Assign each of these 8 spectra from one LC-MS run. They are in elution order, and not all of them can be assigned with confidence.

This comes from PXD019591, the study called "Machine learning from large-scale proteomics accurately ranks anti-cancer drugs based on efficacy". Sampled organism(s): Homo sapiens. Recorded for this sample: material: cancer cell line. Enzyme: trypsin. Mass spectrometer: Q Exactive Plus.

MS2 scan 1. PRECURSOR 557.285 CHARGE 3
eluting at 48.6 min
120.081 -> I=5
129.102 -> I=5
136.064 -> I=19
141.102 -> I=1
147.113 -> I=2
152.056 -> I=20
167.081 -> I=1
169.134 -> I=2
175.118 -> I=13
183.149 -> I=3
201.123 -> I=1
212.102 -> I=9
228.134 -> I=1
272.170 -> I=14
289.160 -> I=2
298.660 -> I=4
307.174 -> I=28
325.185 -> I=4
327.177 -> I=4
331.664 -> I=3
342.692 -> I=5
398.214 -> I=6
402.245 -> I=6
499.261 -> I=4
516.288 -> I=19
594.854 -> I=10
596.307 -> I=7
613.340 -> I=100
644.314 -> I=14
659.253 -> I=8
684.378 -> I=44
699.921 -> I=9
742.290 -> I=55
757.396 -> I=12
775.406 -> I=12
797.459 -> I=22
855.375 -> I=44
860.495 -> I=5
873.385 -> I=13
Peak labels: 175.118 is y1, 212.102 is int. PN, 228.134 is int. NI, 289.160 is y2, 298.660 is y5-NH3++, 307.174 is y5++, 325.185 is int. PNI, 327.177 is b3-H3PO4, 331.664 is b6-H3PO4++, 342.692 is y6++, 398.214 is b4-H3PO4, 402.245 is y3, 499.261 is y4-NH3, 516.288 is y4, 613.340 is y5, 659.253 is b5, 684.378 is y6, 742.290 is b6-H2O, 775.406 is b7-H3PO4, 797.459 is y7, 855.375 is b7-H2O, 873.385 is b7
Proposed peptide: RTS(ph)AYTLIAPNINR, 65% or RT(ph)SAYTLIAPNINR, 35%
Protein match: Epithelial-stromal interaction protein 1 (EPSTI1, Q96J88)
Observed mass: 1668.833 Da

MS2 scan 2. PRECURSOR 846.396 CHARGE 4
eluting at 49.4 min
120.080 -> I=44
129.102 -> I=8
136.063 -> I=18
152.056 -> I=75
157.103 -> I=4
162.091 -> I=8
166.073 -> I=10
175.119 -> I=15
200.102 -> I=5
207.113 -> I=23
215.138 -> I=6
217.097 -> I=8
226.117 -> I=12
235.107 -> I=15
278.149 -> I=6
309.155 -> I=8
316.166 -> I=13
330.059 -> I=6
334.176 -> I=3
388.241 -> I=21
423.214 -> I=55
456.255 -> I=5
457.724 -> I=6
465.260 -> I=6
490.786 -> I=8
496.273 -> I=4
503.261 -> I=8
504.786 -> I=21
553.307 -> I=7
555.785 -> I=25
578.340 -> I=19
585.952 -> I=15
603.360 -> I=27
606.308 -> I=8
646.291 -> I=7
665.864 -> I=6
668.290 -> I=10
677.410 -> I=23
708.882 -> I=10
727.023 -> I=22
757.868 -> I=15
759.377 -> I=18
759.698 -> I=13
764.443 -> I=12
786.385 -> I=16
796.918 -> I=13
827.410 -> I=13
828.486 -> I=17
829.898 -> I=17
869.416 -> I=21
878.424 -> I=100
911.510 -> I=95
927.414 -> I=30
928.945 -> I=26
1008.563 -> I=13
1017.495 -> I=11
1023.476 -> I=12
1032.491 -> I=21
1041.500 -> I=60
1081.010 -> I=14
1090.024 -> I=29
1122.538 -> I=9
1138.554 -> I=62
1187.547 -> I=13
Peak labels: 120.080 is imm. F, 175.119 is y1, 207.113 is a2, 215.138 is int. LT, 217.097 is b2-H2O, 226.117 is int. PQ, 235.107 is b2, 316.166 is b3-H2O, 334.176 is b3, 388.241 is y3, 423.214 is y8++, 456.255 is b8-H3PO4++, 457.724 is y9-H3PO4++, 504.786 is b9-H3PO4++, 553.307 is b10-H3PO4++, 555.785 is y11-H3PO4++, 603.360 is b5, 606.308 is y12-H3PO4++, 646.291 is y12-H2O++, 665.864 is b12-H3PO4++, 786.385 is y15-H3PO4++, 827.410 is y8-H2O, 829.898 is y16-H3PO4++, 878.424 is y17-H3PO4++, 911.510 is b8-H3PO4, 927.414 is y17++, 928.945 is y18-H3PO4++, 1008.563 is b9-H3PO4, 1041.500 is y20-H3PO4++, 1090.024 is y21-H3PO4++, 1138.554 is y22-H3PO4++, 1187.547 is y22++
Proposed peptide: FSVIRPQT(ph)PPPQTPSSC(cam)LTPVS(ph)PGTSDGRR, 90%
Formula: C138H226N42O51P2S
Protein match: Structure-specific endonuclease subunit SLX4 (SLX4, Q8IY92)
Observed mass: 3381.555 Da
Stretches of unproven order: F1-S2, I4-R5, P6-T8, P9-T13, P14-S22, P23-D27, G28-R29

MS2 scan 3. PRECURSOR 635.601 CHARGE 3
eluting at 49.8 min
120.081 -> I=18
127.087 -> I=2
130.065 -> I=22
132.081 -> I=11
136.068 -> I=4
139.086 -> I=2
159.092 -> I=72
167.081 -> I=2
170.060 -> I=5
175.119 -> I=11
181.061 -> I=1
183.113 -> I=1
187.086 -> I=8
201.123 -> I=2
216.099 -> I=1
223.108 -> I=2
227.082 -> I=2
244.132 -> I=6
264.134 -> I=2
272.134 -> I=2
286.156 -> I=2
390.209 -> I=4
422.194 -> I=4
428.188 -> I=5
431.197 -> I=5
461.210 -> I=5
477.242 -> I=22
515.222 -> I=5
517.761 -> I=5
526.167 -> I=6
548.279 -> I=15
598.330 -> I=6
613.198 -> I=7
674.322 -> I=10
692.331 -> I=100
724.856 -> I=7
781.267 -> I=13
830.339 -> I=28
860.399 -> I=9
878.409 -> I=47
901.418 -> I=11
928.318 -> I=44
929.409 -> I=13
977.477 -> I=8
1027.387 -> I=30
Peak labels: 159.092 is imm. W, 175.119 is y1, 216.099 is int. TN, 272.134 is y2-NH3, 286.156 is int. VW, 390.209 is y3, 428.188 is b4-H3PO4, 431.197 is y8-NH3++, 477.242 is y4, 515.222 is b5-H3PO4, 526.167 is b4, 548.279 is y5, 613.198 is b5, 674.322 is y7-H2O, 692.331 is y7, 781.267 is b6-H2O, 830.339 is b7-H3PO4, 860.399 is y8-H2O, 878.409 is y8, 928.318 is b7, 929.409 is b8-H3PO4, 977.477 is y9, 1027.387 is b8
Proposed peptide: RS(ph)SDSWEVWGSASTNR, 55% or RSS(ph)DSWEVWGSASTNR, 40%
Protein match: ADP-ribosylation factor GTPase-activating protein 1 (ARFGAP1, Q8N6T3)
Observed mass: 1903.781 Da

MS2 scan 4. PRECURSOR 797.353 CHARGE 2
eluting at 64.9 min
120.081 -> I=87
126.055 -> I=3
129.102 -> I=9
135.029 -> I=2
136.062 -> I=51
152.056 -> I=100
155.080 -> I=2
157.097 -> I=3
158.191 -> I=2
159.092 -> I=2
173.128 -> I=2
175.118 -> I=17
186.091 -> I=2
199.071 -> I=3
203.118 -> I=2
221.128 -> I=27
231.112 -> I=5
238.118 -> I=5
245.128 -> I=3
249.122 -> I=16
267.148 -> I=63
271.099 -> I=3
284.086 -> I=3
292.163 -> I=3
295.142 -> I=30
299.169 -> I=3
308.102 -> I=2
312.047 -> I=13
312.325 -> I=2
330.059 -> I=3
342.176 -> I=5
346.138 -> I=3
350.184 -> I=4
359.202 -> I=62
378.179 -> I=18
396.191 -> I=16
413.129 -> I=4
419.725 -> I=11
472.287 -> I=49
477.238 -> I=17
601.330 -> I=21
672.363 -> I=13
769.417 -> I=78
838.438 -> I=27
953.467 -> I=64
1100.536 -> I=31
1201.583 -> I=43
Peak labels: 120.081 is imm. F, 175.118 is y1, 221.128 is int. FT-CO, 231.112 is int. FT-H2O, 249.122 is int. FT, 267.148 is a2, 295.142 is b2, 342.176 is y3-NH3, 359.202 is y3, 378.179 is b3-H2O, 396.191 is b3, 419.725 is y8-H3PO4++, 472.287 is y4, 477.238 is y9-H3PO4++, 601.330 is y5, 672.363 is y6, 769.417 is y7, 838.438 is y8-H3PO4, 953.467 is y9-H3PO4, 1100.536 is y10-H3PO4, 1201.583 is y11-H3PO4
Proposed peptide: FFTFDS(ph)PAELPSR, 99%
Formula: C71H101N16O24P
Protein match: Torsin-4A (TOR4A, Q9NXH8)
Observed mass: 1592.691 Da
Stretches of unproven order: F4-S6, P11-S12

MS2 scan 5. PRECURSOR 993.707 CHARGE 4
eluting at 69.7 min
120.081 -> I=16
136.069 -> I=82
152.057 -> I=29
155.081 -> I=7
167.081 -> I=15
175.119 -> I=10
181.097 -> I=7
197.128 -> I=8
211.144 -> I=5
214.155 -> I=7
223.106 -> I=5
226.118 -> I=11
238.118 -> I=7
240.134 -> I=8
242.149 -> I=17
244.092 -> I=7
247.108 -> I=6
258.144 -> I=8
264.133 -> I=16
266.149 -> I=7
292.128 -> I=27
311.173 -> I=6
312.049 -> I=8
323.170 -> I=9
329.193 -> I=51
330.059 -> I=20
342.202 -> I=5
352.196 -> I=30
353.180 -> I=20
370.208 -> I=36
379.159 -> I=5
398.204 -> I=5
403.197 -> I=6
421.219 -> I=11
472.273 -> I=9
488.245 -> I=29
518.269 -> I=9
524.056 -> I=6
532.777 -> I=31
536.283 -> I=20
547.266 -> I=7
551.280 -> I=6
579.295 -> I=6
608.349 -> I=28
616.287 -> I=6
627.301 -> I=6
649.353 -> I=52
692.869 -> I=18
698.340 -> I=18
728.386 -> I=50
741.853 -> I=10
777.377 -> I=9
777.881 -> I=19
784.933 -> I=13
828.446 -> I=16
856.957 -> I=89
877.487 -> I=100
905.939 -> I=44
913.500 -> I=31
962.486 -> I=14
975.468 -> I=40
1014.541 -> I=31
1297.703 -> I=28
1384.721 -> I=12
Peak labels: 155.081 is int. PG, 175.119 is y1, 211.144 is int. PI, 214.155 is a2, 226.118 is int. QP, 240.134 is int. LGS-H2O, 242.149 is b2, 244.092 is int. DQ, 258.144 is int. LGS, 264.133 is int. YQ-CO, 292.128 is int. YQ, 329.193 is y3, 352.196 is b3-H2O, 353.180 is b3-NH3, 370.208 is b3, 379.159 is int. QSY, 421.219 is int. PSVH, 518.269 is int. PSVHP, 536.283 is b5-H3PO4, 608.349 is y6-H3PO4, 649.353 is y13-H3PO4++, 692.869 is y14-H3PO4++, 698.340 is y13++, 728.386 is y15-H3PO4++, 741.853 is y14++, 777.377 is y15++, 784.933 is y16-H3PO4++, 828.446 is y17-H3PO4++, 856.957 is y18-H3PO4++, 877.487 is y9-H3PO4, 905.939 is y18++, 913.500 is y19-H3PO4++, 962.486 is y19++, 975.468 is y9, 1014.541 is y10-H3PO4, 1297.703 is y13-H3PO4, 1384.721 is y14-H3PO4
Proposed peptide: QIQPS(ph)PPWSYDQSYQYLGSIASPSVHPATPIS(ph)PGR, 50% or QIQPSPPWS(ph)YDQSYQYLGSIASPSVHPATPIS(ph)PGR, 10% or QIQPSPPWSYDQS(ph)YQYLGSIASPSVHPATPIS(ph)PGR, 10% or QIQPSPPWSYDQSY(ph)QYLGSIASPSVHPATPIS(ph)PGR, 10% or none of these, 20%
Observed mass: 3970.799 Da

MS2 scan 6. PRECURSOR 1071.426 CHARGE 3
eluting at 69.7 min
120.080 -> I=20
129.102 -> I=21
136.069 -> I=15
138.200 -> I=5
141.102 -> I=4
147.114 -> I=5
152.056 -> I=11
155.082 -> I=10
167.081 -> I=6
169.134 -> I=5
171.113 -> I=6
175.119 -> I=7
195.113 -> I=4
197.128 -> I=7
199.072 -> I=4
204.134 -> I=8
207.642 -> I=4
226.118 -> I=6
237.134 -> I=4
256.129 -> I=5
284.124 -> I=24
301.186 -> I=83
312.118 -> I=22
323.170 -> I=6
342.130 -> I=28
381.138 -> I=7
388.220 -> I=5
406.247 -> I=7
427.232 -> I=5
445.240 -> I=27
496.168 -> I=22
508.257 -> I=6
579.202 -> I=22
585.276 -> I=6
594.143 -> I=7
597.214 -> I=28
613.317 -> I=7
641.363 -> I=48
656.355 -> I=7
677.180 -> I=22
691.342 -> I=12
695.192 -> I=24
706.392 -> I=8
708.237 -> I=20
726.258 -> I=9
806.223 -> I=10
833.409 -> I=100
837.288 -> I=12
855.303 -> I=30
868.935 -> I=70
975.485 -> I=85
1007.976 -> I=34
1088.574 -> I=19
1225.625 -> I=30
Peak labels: 120.080 is imm. F, 129.102 is y1-H2O, 147.114 is y1, 155.082 is int. PG, 169.134 is int. PV-CO, 171.113 is int. LG, 197.128 is int. PV, 204.134 is y2, 237.134 is int. VH, 284.124 is int. DAP, 301.186 is y3, 312.118 is b3-H3PO4, 342.130 is int. PED, 388.220 is y4, 427.232 is y5-H2O, 445.240 is y5, 594.143 is b5-H3PO4, 613.317 is y13++, 641.363 is y7, 691.342 is int. PEDVHL, 695.192 is b6-H3PO4, 833.409 is y17++, 868.935 is y18++, 975.485 is y11, 1007.976 is y20++, 1088.574 is y12, 1225.625 is y13
Proposed peptide: (ac)-AS(ph)ES(ph)DTEEFYDAPEDVHLGGGYPVGSPGK, 75% or (ac)-AS(ph)ESDT(ph)EEFYDAPEDVHLGGGYPVGSPGK, 15% or (ac)-ASES(ph)DT(ph)EEFYDAPEDVHLGGGYPVGSPGK, 5%
Protein match: WD repeat-containing protein 44 (WDR44, Q5JSH3)
Observed mass: 3211.256 Da

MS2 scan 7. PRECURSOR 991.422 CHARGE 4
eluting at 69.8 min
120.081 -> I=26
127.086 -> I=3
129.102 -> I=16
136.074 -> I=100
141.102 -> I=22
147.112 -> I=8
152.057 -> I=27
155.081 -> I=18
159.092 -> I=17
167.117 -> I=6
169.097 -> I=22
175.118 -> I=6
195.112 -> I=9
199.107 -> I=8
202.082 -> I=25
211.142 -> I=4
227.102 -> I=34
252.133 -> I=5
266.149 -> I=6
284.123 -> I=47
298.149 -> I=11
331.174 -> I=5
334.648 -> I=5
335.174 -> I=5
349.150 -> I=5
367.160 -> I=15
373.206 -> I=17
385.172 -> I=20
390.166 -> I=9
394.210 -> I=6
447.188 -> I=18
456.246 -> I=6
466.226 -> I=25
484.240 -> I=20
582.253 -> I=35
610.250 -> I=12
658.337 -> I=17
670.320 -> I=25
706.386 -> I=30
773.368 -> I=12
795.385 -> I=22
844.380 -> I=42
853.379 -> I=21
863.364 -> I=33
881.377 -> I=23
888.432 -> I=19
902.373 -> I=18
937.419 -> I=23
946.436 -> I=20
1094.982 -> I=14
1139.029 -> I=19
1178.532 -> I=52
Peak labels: 120.081 is imm. F, 129.102 is y1-H2O, 136.074 is imm. Y, 147.112 is y1, 159.092 is imm. W, 202.082 is b2, 284.123 is int. PAD, 349.150 is b3, 373.206 is y3, 385.172 is int. PADT, 390.166 is int. PEY, 447.188 is int. PEYG, 484.240 is int. PADTV, 610.250 is int. PEYGY, 658.337 is y6, 670.320 is int. PADTVW, 853.379 is y15-H3PO4++, 863.364 is b9-H2O, 881.377 is b9, 902.373 is y15++
Proposed peptide: SNFSSGPGFPEYGYPADTVWPAMEQVS(ph)S(ph)RPTSPEK, 25% or SNFSSGPGFPEYGYPADTVWPAMEQVS(ph)SRPTS(ph)PEK, 15% or SNFSSGPGFPEYGYPADTVWPAMEQVSS(ph)RPTS(ph)PEK, 10% or SNFSSGPGFPEYGYPADTVWPAMEQVSSRPT(ph)S(ph)PEK, 5% or none of these, 45%
Observed mass: 3961.659 Da

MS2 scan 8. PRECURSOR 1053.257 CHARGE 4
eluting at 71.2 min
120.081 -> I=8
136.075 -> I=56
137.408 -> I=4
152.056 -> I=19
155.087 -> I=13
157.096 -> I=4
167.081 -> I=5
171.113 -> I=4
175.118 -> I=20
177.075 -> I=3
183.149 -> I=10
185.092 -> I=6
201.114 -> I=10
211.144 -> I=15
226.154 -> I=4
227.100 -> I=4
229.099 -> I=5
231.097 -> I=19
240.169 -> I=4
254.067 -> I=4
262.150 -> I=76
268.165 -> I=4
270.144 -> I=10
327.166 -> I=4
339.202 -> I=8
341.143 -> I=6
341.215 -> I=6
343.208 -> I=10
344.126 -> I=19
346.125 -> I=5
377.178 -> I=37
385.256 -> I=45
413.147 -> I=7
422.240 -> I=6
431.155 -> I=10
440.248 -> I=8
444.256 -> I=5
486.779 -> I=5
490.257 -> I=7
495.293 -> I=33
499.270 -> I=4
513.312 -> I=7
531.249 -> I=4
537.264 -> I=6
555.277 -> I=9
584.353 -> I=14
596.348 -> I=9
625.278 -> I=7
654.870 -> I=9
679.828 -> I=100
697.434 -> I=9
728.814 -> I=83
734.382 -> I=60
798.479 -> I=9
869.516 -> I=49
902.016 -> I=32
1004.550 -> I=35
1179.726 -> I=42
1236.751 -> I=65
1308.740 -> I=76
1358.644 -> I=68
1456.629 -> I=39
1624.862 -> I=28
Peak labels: 120.081 is imm. F, 136.075 is imm. Y, 157.096 is int. PS-CO, 167.081 is int. PS-H2O, 171.113 is a2, 175.118 is y1, 183.149 is int. PL-CO, 185.092 is int. PS, 211.144 is int. PL, 229.099 is int. PM, 262.150 is y2, 268.165 is int. GLP, 339.202 is int. PLQ, 344.126 is int. PMD, 377.178 is y3, 422.240 is b4-H2O, 431.155 is int. SPMD, 440.248 is b4, 490.257 is y4, 495.293 is int. PLGNL, 596.348 is b5, 654.870 is b12++, 679.828 is y12-H3PO4++, 728.814 is y12++, 734.382 is y6, 902.016 is b17++, 1308.740 is b12, 1358.644 is y12-H3PO4, 1456.629 is y12
Proposed peptide: TPLQRPFLQGGLPLGNLPSSSPMDSYPGLC(cam)QS(ph)PFLDSR, 90%
Formula: C183H286N49O59PS2
Protein match: Histone-lysine N-methyltransferase 2D (KMT2D, O14686)
Observed mass: 4208.999 Da
Stretches of unproven order: T1-Q4, P6-L12, P13-L17, P18-Y26, P27-S32, P33-F34